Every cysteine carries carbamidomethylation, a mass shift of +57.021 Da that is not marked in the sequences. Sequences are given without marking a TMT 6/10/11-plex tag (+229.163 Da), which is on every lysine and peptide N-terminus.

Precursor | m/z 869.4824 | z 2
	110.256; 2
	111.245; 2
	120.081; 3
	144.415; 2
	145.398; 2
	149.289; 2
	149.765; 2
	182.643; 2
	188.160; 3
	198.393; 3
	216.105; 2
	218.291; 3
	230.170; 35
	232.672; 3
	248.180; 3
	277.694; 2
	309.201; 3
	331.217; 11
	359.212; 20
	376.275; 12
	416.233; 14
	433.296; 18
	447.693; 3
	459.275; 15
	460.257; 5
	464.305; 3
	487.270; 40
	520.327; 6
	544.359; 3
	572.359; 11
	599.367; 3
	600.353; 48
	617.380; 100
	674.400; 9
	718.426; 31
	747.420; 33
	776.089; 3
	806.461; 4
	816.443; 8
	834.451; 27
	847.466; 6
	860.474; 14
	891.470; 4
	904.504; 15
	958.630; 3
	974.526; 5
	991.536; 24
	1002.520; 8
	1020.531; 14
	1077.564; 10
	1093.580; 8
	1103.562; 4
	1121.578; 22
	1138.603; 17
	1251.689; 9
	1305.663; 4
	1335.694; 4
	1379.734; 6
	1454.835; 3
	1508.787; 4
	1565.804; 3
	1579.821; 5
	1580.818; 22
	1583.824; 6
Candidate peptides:
1. EGALFSWTPSGK [near certain, 99%]
Chemical formula: C75[13C]8H126N16[15N]2O22 | Precursor mass error: -0.0 ppm | Matched intensity: 81% | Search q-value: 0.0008
Labelled peaks: 617.380 (y4); 600.353 (b4); 487.270 (b3); 230.170 (tag ion); 747.420 (b5); 718.426 (y5); 834.451 (b6); 991.536 (y7); 1121.578 (b8); 359.212 (b1); 433.296 (y2); 1138.603 (y8); 459.275 (a3); 904.504 (y6); 1020.531 (b7); 416.233 (b2); 860.474 (p-H2O²⁺); 376.275 (y1); 331.217 (a1); 572.359 (a4); 1251.689 (y9); 1002.520 (b7-H2O); 1093.580 (a8); 816.443 (b6-H2O); 1379.734 (y11); 520.327 (y3); 806.461 (a6); 1103.562 (b8-H2O); 1305.663 (b10); 599.367 (y4-H2O); 120.081 (immonium F)

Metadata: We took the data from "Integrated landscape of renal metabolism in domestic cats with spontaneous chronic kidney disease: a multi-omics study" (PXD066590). Origin (species): Felis catus. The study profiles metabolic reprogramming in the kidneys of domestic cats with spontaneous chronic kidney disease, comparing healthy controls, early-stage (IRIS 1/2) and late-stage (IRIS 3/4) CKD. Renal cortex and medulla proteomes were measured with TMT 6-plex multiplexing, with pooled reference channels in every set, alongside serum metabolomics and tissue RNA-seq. Protein cleavage by trypsin. Source instrument: Orbitrap Fusion Lumos.